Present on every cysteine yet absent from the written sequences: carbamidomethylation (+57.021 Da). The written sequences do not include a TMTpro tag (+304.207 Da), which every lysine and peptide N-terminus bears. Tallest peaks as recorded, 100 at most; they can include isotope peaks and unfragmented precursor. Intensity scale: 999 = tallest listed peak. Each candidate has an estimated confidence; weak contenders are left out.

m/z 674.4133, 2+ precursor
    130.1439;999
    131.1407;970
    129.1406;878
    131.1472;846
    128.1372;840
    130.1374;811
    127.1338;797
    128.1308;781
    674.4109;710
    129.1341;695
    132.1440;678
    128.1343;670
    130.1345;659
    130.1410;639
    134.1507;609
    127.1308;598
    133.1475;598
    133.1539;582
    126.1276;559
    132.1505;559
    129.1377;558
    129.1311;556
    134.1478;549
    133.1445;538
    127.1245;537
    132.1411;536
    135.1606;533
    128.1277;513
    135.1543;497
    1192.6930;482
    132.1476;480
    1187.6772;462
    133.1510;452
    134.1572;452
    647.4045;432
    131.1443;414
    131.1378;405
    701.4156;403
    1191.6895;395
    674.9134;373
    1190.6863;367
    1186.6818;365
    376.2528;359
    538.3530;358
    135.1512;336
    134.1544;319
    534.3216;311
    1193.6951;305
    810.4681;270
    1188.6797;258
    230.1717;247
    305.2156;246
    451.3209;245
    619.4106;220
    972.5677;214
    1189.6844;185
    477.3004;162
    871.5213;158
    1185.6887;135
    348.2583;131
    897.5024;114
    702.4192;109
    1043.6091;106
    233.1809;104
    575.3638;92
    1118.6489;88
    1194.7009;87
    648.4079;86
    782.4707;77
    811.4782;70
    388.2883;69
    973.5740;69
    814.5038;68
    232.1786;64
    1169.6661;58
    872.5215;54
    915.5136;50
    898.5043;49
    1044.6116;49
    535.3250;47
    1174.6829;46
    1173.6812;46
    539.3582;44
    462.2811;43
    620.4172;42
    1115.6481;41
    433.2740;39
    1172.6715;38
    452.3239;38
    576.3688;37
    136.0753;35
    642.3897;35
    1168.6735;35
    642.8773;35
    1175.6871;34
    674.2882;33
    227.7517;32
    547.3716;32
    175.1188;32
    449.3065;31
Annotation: 451.3209 y1 +K; 538.3530 y2 +S; 701.4156 y3 +Y; 814.5038 y4 +I; 871.5213 y5 +G; 972.5677 y6 +T; 376.2528 b1 +A; 477.3004 b2 +T; 534.3216 b3 +G; 647.4045 b4 +I; 810.4681 b5 +Y; 897.5024 b6 +S; 348.2583 a1; 449.3065 a2; 619.4106 a4; 782.4707 a5; 674.4109 parent++; 136.0753 imm. Y; 305.2156 cleaved tag; 126.1276 reporter ion; 127.1245 reporter ion; 127.1308 reporter ion; 127.1338 reporter ion; 128.1277 reporter ion; 128.1308 reporter ion; 128.1343 reporter ion; 128.1372 reporter ion; 129.1311 reporter ion; 129.1341 reporter ion; 129.1377 reporter ion; 129.1406 reporter ion; 130.1345 reporter ion; 130.1374 reporter ion; 130.1410 reporter ion; 130.1439 reporter ion; 131.1378 reporter ion; 131.1407 reporter ion; 131.1443 reporter ion; 131.1472 reporter ion; 132.1411 reporter ion; 132.1440 reporter ion; 132.1476 reporter ion; 132.1505 reporter ion; 133.1445 reporter ion; 133.1475 reporter ion; 133.1510 reporter ion; 133.1539 reporter ion; 134.1478 reporter ion; 134.1507 reporter ion; 134.1544 reporter ion; 134.1572 reporter ion; 135.1512 reporter ion; 135.1543 reporter ion; 135.1606 reporter ion; 452.3239 y1 isotope; 535.3250 b3 isotope; 539.3582 y2 isotope; 620.4172 a4 isotope; 648.4079 b4 isotope; 674.9134 parent++ isotope; 702.4192 y3 isotope; 811.4782 b5 isotope; 872.5215 y5 isotope; 898.5043 b6 isotope; 973.5740 y6 isotope
Sequences that fit:
1. ATGIYSK - firm, 99%
Share of listed intensity explained: 86% | Protein: Carboxypeptidase D (CPD, O75976) | Residues: 275-281 | Precursor neutral mass: 1346.812 Da | Order not fixed by the main ion series: none

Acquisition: Organism: Homo sapiens. Sample conditions: material: cells. The proteins were cleaved with trypsin. Fragmentation was carried out by HCD.